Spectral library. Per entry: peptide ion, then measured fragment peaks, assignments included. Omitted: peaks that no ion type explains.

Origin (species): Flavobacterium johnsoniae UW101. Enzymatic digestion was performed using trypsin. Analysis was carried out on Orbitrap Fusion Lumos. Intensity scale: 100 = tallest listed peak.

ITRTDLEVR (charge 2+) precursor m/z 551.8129
175.118:36.2[y1]  257.160:8.7[y2-NH3]  274.186:99.9[y2]  516.311:21.7[y4]  542.808:14.1[prec-H2O(2+)]
587.313:36.3[b5]  700.397:11.3[b6]  732.386:9.2[y6]  801.443:17.6[a7]  829.438:100.0[b7]
928.506:12.4[b8]  972.509:20.2[y8-NH3]
Estimated confidence: 99%